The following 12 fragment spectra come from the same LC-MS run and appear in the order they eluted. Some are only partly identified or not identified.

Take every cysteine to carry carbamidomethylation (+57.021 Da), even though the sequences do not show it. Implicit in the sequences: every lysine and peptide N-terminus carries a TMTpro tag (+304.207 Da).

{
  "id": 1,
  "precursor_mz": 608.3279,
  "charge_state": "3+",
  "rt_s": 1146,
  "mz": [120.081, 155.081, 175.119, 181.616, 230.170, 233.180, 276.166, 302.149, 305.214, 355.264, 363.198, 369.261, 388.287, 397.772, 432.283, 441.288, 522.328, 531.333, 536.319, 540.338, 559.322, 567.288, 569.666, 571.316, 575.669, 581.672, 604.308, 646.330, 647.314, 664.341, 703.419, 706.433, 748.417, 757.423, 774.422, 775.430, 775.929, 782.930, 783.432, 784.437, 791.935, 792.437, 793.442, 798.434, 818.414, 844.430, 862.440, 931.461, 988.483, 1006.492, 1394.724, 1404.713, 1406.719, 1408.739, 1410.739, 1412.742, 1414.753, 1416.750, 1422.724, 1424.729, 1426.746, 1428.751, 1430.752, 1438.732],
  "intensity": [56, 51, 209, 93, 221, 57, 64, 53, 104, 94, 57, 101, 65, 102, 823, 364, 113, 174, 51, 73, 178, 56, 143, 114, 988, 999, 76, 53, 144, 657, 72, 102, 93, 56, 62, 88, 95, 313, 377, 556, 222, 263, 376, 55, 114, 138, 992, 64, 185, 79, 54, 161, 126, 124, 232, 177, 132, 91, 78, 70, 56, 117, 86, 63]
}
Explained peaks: 120.081 imm. F; 155.081 int(PG); 175.119 y1; 276.166 y2; 302.149 int(PGF); 305.214 tag ion; 363.198 y3; 369.261 b1++; 397.772 b2++; 432.283 b3-H3PO4++; 531.333 b5-H3PO4++; 567.288 y5; 571.316 b5-H2O++; 575.669 precursor-H3PO4+++; 646.330 y6-H2O; 647.314 y6-NH3; 664.341 y6; 844.430 y8-H2O; 862.440 y8; 931.461 y9-H3PO4; 988.483 y10-H3PO4
Proposed peptides:
* KGS(ph)PTPGFSTR (probable)
Bond coverage: 8 of 10
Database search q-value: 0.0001
Protein: Protein FAM83H (FAM83H, Q6ZRV2)
Neutral mass: 1821.962 Da

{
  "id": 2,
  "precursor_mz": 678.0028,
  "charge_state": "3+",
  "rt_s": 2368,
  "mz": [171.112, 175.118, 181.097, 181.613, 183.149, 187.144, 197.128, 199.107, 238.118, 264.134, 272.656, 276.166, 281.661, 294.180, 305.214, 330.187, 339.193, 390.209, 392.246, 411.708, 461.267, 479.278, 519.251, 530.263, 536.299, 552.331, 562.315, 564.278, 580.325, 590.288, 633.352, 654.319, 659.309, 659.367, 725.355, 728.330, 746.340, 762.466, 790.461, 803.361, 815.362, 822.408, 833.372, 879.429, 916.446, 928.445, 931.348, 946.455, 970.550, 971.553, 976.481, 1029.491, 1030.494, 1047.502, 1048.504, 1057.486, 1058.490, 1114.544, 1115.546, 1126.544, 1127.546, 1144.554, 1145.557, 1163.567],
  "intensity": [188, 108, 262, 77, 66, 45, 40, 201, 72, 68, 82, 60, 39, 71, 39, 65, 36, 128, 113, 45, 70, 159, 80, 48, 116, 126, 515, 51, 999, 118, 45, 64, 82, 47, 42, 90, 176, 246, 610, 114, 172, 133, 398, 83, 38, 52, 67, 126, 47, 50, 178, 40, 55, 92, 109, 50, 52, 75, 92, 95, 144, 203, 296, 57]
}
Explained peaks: 171.112 int(TP-CO); 175.118 y1; 181.097 int(TP-H2O); 199.107 int(TP); 276.166 y2; 305.214 tag ion; 390.209 y3; 392.246 b1; 461.267 b2-H2O; 479.278 b2; 519.251 y4; 552.331 a3; 562.315 b3-H2O; 580.325 b3; 590.288 y5; 659.309 y6-H3PO4; 659.367 b4-H2O; 746.340 y7-H3PO4; 762.466 a5; 790.461 b5; 833.372 y8-H3PO4; 931.348 y8; 946.455 y9-H3PO4; 970.550 b7-H2O; 971.553 b7-H2O M+1; 1047.502 y10-H3PO4; 1048.504 y10-H3PO4 M+1; 1144.554 y11-H3PO4
Proposed peptides:
* SSTPLPTISSS(ph)AENTR (probable)
* SSTPLPTISS(ph)SAENTR (outside chance)
Localization is not certain.
Bond coverage: 10 of 15
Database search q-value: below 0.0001
Protein: Lamina-associated polypeptide 2, isoform alpha (TMPO, P42166)
Neutral mass: 2030.987 Da

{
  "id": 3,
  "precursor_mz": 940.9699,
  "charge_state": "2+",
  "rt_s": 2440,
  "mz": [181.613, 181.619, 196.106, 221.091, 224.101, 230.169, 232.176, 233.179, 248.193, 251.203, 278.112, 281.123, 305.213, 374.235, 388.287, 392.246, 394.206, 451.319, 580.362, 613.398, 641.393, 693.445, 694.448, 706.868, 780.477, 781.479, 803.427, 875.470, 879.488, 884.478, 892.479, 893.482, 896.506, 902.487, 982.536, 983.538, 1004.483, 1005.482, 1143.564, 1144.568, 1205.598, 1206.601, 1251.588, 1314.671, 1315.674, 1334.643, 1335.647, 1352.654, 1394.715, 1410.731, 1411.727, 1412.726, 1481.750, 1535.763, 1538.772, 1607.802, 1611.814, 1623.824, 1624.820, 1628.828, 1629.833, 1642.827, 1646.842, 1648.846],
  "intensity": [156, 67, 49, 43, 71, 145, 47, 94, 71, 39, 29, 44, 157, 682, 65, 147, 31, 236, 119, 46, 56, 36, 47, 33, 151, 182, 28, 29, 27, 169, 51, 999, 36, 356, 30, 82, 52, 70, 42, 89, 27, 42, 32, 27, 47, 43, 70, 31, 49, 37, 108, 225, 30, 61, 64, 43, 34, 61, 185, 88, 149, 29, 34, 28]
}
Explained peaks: 305.213 tag ion; 451.319 y1; 580.362 y2; 641.393 b4-H3PO4; 693.445 y3; 780.477 y4; 982.536 y6
Proposed peptides:
* S(ph)PGLCSDSLEK (probable)
Bond coverage: 5 of 10
Protein: Zinc finger protein 318 (ZNF318, Q5VUA4)
Neutral mass: 1879.925 Da

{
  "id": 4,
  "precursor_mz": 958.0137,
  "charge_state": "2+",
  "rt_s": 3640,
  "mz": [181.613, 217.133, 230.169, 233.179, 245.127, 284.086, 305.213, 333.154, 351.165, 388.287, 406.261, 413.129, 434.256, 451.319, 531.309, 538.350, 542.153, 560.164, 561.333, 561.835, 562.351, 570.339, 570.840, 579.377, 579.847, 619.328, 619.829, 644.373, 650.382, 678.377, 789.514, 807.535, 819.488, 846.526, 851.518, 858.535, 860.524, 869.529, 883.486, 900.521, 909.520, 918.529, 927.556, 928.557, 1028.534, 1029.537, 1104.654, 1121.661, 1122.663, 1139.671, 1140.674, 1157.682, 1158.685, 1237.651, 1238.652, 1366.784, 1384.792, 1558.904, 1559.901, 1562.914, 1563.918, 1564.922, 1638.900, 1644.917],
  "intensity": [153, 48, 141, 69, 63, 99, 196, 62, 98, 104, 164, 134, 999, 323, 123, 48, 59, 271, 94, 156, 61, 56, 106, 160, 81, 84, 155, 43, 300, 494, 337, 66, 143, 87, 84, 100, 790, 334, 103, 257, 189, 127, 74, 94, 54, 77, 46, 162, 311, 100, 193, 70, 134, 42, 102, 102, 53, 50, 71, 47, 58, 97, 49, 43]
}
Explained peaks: 305.213 tag ion; 406.261 a1; 434.256 b1; 451.319 y1; 531.309 b2; 562.351 y2-NH3; 570.339 y8-H3PO4++; 579.377 y2; 619.328 y8++; 650.382 a3; 678.377 b3; 789.514 y4; 858.535 y5-H3PO4; 1028.534 b7-H3PO4; 1139.671 y8-H3PO4; 1237.651 y8
Proposed peptides:
* EPFPPSS(ph)PLQK (probable)
* EPFPPS(ph)SPLQK (outside chance)
Localization is not certain.
Bond coverage: 6 of 10
Protein: Triple functional domain protein (TRIO, O75962)
Neutral mass: 1914.013 Da

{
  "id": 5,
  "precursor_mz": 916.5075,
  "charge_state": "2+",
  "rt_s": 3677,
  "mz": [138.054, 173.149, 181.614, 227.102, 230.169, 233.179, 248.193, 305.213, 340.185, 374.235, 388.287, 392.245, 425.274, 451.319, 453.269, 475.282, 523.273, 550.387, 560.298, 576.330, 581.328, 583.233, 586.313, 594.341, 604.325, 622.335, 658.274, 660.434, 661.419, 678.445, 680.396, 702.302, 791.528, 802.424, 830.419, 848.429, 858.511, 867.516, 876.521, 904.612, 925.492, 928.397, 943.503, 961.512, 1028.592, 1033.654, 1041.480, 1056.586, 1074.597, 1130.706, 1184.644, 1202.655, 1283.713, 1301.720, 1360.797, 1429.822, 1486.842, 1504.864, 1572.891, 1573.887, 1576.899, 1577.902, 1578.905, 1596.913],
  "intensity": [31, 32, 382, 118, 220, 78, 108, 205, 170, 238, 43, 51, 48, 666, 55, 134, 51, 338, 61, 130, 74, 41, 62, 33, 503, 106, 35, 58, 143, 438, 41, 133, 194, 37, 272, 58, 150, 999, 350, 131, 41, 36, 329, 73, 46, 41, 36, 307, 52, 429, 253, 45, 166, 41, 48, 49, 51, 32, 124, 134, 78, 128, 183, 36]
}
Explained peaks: 227.102 int(EP); 305.213 tag ion; 340.185 int(PEL); 451.319 y1; 453.269 int(PELI); 475.282 b2-H3PO4; 550.387 y2; 581.328 int(PELIQ); 604.325 b3-H3PO4; 660.434 y3-H2O; 661.419 y3-NH3; 678.445 y3; 680.396 int(PELIQV); 702.302 b3; 791.528 y4; 830.419 b5-H3PO4; 867.516 precursor-H3PO4++; 904.612 y5; 928.397 b5; 943.503 b6-H3PO4; 1033.654 y6; 1041.480 b6; 1056.586 b7-H3PO4; 1130.706 y7; 1184.644 b8-H3PO4; 1283.713 b9-H3PO4; 1360.797 y9
Proposed peptides:
* S(ph)TEPELIQVK (favoured)
* ST(ph)EPELIQVK (outside chance)
Localization is not certain.
Protein: Neutral amino acid transporter B(0) (SLC1A5, Q15758)
Neutral mass: 1831.000 Da

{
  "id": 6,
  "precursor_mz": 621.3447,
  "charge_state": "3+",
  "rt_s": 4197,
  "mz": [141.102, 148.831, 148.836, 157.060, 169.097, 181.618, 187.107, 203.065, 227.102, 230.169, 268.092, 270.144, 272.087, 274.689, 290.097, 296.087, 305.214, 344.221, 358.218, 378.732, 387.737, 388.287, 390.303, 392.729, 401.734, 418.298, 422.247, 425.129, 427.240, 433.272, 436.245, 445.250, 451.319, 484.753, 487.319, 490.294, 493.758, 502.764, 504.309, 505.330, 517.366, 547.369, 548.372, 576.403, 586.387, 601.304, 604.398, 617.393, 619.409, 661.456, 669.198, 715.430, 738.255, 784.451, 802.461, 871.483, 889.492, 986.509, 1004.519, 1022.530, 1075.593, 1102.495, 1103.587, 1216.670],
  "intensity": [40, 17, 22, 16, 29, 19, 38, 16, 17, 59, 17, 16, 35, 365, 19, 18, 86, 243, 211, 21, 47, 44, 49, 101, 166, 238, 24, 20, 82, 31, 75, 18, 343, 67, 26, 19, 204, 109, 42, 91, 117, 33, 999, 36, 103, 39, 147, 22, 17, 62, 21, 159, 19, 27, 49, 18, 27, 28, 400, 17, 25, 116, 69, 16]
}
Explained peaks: 169.097 int(VS-H2O); 187.107 int(VS); 203.065 int(SD); 274.689 y2++; 305.214 tag ion; 390.303 a1; 418.298 b1; 451.319 y1; 517.366 b2; 548.372 y2; 576.403 a3; 586.387 b3-H2O; 604.398 b3; 661.456 y3; 715.430 b4-H2O; 802.461 b5-H3PO4; 889.492 b6-H3PO4; 1004.519 b7-H3PO4; 1102.495 b7; 1103.587 b8-H3PO4; 1216.670 b9-H3PO4
Proposed peptides:
* LVSES(ph)SDVLPK (uncertain)
* LVS(ph)ESSDVLPK (uncertain)
Localization is not certain.
Protein: Keratin, type II cytoskeletal 8 (KRT8, P05787)
Neutral mass: 1861.012 Da

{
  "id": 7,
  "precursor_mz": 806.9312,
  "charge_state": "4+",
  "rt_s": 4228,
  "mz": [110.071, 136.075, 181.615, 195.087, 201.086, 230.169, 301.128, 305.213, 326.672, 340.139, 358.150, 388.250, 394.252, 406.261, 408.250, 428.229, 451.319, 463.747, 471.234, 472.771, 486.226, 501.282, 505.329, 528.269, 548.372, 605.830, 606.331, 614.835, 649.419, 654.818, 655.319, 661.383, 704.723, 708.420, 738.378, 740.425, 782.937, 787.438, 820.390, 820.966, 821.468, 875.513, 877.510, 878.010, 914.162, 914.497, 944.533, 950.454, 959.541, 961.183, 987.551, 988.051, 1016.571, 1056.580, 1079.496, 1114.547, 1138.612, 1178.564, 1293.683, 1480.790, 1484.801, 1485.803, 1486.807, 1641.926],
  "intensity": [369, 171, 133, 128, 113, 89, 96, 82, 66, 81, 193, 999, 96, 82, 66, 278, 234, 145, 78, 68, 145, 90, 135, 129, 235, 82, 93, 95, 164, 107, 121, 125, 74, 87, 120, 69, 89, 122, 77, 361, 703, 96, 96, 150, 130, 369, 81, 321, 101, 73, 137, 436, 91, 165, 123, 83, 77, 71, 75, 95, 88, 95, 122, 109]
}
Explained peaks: 110.071 imm. H; 136.075 imm. Y; 305.213 tag ion; 358.150 int(YHG); 451.319 y1; 471.234 int(LYHG); 486.226 b1; 605.830 b9-H3PO4++; 606.331 b9-H3PO4++ M+1; 649.419 y3; 654.818 b9++; 655.319 b9++ M+1; 740.425 b5-H3PO4; 820.390 b5-H2O; 820.966 y12++; 821.468 y12++ M+1; 875.513 y5; 877.510 y13++; 878.010 y13++ M+1; 987.551 y15++; 1016.571 b7-H3PO4; 1114.547 b7; 1486.807 b11-H3PO4
Proposed peptides:
* T(ph)PPASLYHGYLPENGVLRPEPTK (probable)
Bond coverage: 9 of 22
Protein: Synaptopodin (SYNPO, Q8N3V7)
Neutral mass: 3223.696 Da

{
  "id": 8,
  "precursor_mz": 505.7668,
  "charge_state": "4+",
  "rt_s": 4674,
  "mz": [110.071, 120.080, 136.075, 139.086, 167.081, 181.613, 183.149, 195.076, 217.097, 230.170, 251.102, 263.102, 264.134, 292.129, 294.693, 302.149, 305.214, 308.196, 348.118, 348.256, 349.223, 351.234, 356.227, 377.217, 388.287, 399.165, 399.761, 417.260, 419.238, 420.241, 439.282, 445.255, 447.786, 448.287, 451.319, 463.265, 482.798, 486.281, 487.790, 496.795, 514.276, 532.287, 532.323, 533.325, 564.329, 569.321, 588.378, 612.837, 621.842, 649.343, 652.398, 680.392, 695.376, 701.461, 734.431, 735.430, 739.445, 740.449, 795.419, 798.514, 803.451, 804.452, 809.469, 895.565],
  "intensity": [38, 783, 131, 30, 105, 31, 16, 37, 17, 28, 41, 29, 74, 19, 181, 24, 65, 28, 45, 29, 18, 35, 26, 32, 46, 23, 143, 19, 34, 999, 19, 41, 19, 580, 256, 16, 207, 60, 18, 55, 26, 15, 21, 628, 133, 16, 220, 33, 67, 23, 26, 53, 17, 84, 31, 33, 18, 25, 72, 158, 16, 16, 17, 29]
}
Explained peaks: 110.071 imm. H; 120.080 imm. F; 136.075 imm. Y; 263.102 int(FD); 294.693 y2++; 305.214 tag ion; 308.196 int(PPL); 351.234 y3++; 399.761 y4++; 420.241 b1; 445.255 int(PPLH); 448.287 y5++; 451.319 y1; 482.798 y6-H3PO4++; 533.325 b2; 564.329 y7-H3PO4++; 588.378 y2; 621.842 y8-H3PO4++; 652.398 a3; 680.392 b3; 695.376 y9-H3PO4++; 701.461 y3; 795.419 b4; 798.514 y4; 895.565 y5
Proposed peptides:
* DLFDYS(ph)PPLHK (secure)
Bond coverage: 9 of 10
Protein: Bcl-2-associated transcription factor 1 (BCLAF1, Q9NYF8)
Neutral mass: 2019.038 Da

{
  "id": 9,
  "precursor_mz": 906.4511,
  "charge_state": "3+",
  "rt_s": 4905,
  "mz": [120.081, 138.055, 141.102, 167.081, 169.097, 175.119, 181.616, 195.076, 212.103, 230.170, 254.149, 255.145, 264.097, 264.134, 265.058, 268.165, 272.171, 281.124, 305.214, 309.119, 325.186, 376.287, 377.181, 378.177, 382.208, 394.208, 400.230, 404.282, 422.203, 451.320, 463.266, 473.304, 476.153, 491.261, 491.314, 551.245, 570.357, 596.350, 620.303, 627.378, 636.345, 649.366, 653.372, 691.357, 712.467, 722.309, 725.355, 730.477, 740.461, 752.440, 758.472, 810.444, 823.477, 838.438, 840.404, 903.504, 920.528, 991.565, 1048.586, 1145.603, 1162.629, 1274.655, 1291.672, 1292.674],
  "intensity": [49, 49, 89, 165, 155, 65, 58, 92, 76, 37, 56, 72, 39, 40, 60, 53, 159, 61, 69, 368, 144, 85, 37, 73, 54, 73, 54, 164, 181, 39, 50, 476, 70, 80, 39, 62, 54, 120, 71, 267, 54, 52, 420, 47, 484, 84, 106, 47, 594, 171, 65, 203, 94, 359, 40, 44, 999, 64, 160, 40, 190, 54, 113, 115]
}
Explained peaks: 141.102 int(AP-CO); 169.097 int(AP); 175.119 y1; 212.103 int(PN); 254.149 int(VGP); 255.145 y2-NH3; 265.058 int(S(ph)P); 268.165 int(PGL); 272.171 y2; 305.214 tag ion; 325.186 int(PNL); 376.287 a1; 382.208 int(GPVQ); 400.230 y3; 404.282 b1; 473.304 b2-H3PO4; 476.153 int(PS(ph)PN); 570.357 b3-H3PO4; 596.350 y5; 627.378 b4-H3PO4; 636.345 y6-NH3; 653.372 y6; 725.355 b4; 740.461 b5-H3PO4; 752.440 y7; 810.444 a5; 823.477 y8; 838.438 b5; 903.504 y9-NH3; 920.528 y9; 991.565 y10; 1048.586 y11; 1145.603 y12-NH3; 1162.629 y12; 1274.655 y13-NH3; 1291.672 y13; 1292.674 y13 M+1
Proposed peptides:
* VS(ph)PGLPS(ph)PNLENGAPAVGPVQPR (secure)
Bond coverage: 15 of 22
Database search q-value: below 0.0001
Protein: LIM domain-containing protein 1 (LIMD1, Q9UGP4)
Neutral mass: 2716.331 Da

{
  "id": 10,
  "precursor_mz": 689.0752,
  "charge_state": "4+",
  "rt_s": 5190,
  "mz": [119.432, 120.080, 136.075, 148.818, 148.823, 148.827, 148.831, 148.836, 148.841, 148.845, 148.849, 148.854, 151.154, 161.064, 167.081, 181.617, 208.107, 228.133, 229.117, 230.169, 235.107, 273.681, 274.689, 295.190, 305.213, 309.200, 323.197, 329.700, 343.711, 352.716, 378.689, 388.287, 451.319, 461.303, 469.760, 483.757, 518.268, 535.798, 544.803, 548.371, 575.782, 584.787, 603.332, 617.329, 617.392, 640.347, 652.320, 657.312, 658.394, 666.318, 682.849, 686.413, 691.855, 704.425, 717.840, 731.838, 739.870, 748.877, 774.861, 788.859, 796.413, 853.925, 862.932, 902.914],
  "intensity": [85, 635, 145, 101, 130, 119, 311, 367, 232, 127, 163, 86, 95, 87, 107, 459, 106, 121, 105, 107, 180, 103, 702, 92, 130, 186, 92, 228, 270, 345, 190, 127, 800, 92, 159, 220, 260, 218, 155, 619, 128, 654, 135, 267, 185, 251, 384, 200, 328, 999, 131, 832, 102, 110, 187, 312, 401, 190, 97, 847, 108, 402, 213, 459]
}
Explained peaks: 120.080 imm. F; 136.075 imm. Y; 228.133 int(NL); 229.117 int(LD); 235.107 int(FS); 274.689 y2++; 295.190 b2++; 305.213 tag ion; 309.200 y3-H3PO4++; 329.700 b3-H3PO4++; 352.716 y4-H3PO4++; 378.689 b3++; 451.319 y1; 483.757 b5++; 518.268 b6-H2O++; 535.798 b7-H3PO4++; 548.371 y2; 575.782 b7-H2O++; 584.787 b7++; 617.329 b8-H3PO4++; 617.392 y3-H3PO4; 657.312 b8-H2O++; 658.394 b3-H3PO4; 666.318 b8++; 682.849 b9-H3PO4++; 704.425 y4-H3PO4; 731.838 b9++; 739.870 b10-H3PO4++; 788.859 b10++; 796.413 b11-H3PO4++; 853.925 b12-H3PO4++; 902.914 b12++
Proposed peptides:
* QRS(ph)PLSDYMNLDFSS(ph)PK (probable)
Bond coverage: 10 of 16
Protein: Insulin receptor substrate 2 (IRS2, Q9Y4H2)
Neutral mass: 2752.272 Da

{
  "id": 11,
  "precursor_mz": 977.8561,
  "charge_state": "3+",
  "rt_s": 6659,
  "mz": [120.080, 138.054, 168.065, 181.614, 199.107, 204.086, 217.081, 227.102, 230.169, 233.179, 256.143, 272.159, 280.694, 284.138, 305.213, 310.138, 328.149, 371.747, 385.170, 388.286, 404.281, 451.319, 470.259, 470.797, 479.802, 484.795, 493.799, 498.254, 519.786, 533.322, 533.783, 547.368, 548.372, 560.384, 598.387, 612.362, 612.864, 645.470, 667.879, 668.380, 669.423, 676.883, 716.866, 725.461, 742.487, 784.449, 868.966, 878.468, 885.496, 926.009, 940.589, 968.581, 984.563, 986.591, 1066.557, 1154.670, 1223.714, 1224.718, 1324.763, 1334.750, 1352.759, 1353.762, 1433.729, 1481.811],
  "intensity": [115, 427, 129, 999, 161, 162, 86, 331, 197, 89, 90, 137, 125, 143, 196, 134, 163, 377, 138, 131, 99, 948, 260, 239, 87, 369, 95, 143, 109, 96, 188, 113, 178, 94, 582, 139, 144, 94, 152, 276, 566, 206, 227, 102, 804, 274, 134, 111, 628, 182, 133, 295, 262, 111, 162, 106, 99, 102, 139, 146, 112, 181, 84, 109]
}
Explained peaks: 120.080 imm. F; 199.107 int(TP); 217.081 int(TD); 227.102 int(PE); 256.143 int(PW-CO); 272.159 int(TGL); 280.694 b2++; 284.138 int(PW); 305.213 tag ion; 310.138 int(TPE-H2O); 328.149 int(TPE); 371.747 b4-H3PO4++; 385.170 int(PETG); 404.281 b1; 451.319 y1; 484.795 b6-H3PO4++; 498.254 int(PETGL); 533.322 b7-H3PO4++; 533.783 b6++; 560.384 b2; 598.387 y2; 645.470 a3; 669.423 y3; 676.883 b9-H3PO4++; 716.866 b9-H2O++; 742.487 b4-H3PO4; 784.449 y4; 868.966 b13-H3PO4++; 885.496 y5; 968.581 b6-H3PO4; 984.563 y6; 1066.557 b6; 1154.670 y8; 1352.759 b9-H3PO4; 1353.762 b9-H3PO4 M+1; 1481.811 y11
Proposed peptides:
* VRLS(ph)PEPWTPETGLVTDAFK (secure)
Bond coverage: 11 of 19
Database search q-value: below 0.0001
Protein: Long-chain-fatty-acid--CoA ligase 4 (ACSL4, O60488)
Neutral mass: 2930.546 Da

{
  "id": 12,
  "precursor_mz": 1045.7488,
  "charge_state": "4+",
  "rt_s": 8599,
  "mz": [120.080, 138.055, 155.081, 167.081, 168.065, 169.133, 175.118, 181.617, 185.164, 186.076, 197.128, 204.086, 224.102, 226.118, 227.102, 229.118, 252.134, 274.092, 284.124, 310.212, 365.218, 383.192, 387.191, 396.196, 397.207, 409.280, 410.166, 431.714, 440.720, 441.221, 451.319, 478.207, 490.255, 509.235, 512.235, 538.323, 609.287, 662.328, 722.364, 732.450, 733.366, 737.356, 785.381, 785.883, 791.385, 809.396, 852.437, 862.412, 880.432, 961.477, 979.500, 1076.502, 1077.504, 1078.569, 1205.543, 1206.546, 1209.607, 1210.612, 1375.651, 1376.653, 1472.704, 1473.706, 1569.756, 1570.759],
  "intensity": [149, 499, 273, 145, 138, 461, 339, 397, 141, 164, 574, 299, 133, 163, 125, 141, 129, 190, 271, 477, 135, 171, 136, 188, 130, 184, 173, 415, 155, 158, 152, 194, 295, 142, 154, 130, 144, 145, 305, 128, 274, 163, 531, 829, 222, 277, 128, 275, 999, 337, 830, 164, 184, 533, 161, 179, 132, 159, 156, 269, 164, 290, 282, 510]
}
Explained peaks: 175.118 y1; 252.134 int(PPG); 284.124 int(PGE); 310.212 int(PVL); 365.218 int(PPGL); 383.192 int(PGEV); 397.207 int(PGLE); 409.280 int(VPVL); 478.207 y4; 512.235 int(PGLED); 538.323 int(PVLVE); 609.287 int(PPGLED); 662.328 y6; 722.364 b4; 733.366 y7; 785.381 y15++; 785.883 y15++ M+1; 791.385 b5-H2O; 809.396 b5; 852.437 a6; 862.412 y8; 880.432 b6; 961.477 y9; 979.500 b7; 1076.502 y10; 1077.504 y10 M+1; 1078.569 b8; 1205.543 y11; 1206.546 y11 M+1; 1209.607 b9; 1210.612 b9 M+1; 1375.651 y13; 1472.704 y14; 1473.706 y14 M+1; 1569.756 y15; 1570.759 y15 M+1
Proposed peptides:
* SNTDSAVVMEEGS(ph)PGEVPVLVEPPGLEDVEAALGMDR (probable)
Bond coverage: 17 of 36
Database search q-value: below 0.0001
Neutral mass: 4178.966 Da

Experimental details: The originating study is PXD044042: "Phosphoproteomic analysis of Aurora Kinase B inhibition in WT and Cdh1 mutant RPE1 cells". Organism of origin: Homo sapiens. Sample conditions: strain: RPE1; material: cells; tmt mix: wild type and Cdh1 mutant, barasertib and untreated. The protein sample was treated with trypsin for digestion. Mass spectrometer Orbitrap Eclipse, fragmentation HCD.